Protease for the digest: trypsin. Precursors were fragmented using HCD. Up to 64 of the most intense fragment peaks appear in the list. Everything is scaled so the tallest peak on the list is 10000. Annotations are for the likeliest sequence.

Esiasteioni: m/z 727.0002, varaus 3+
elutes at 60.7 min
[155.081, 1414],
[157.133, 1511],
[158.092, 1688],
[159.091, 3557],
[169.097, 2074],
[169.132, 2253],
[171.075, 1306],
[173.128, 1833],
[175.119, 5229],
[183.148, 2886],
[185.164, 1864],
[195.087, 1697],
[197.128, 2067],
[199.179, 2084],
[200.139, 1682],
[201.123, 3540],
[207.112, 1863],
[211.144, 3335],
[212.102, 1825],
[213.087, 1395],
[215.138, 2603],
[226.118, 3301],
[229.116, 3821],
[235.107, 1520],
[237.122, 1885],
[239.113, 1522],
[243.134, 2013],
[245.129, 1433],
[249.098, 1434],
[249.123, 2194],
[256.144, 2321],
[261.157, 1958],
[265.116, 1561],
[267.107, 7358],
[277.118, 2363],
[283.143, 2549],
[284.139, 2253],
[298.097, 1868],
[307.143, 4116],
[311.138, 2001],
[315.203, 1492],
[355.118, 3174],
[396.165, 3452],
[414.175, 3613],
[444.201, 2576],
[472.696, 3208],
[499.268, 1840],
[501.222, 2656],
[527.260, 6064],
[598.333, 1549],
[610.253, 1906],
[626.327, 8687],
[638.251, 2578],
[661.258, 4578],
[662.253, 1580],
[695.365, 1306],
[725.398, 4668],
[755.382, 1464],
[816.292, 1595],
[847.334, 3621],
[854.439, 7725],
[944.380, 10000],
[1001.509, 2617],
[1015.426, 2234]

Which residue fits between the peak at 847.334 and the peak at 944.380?
A difference of 97.046 is observed; it matches proline (P), residue mass 97.053.

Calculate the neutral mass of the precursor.
Take the m/z, subtract 1.00728, multiply what remains by 3, and you get 2177.979 Da.

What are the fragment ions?
307.143 y2, 444.201 y3, 501.222 y4, 661.258 y5, 847.334 y6, 944.380 y7, 472.696 y7++, 1015.426 y8, 267.107 b2, 414.175 b3, 527.260 b4, 626.327 b5, 725.398 b6, 854.439 b7, 1001.509 b8, 249.098 b2-H2O, 396.165 b3-H2O, 239.113 a2, 499.268 a4, 598.333 a5, 169.097 int AP, 195.087 int GH, 201.123 int VE-CO, 207.112 int YA-CO, 229.116 int VE, 235.107 int YA, 249.123 int EF-CO, 256.144 int PW-CO, 261.157 int FI, 277.118 int EF, 283.143 int FY-CO, 284.139 int PW, 298.097 int HC[Carbamidomethyl], 311.138 int FY, 355.118 int C[Carbamidomethyl]GH, 638.251 int PWC[Carbamidomethyl]GH, 159.091 immonium W

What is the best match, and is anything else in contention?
{"HEFIVVEFYAPWC[Carbamidomethyl]GHC[Carbamidomethyl]K": "99%"}

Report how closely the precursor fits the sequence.
A theoretical m/z of 727.0011 puts the error at -1.3 ppm.

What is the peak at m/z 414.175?
m/z 414.175 is assigned as b3, that is, the first 3 residues (HEF), charge 1+.

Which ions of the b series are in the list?
b2, b3, b4, b5, b6, b7 and b8.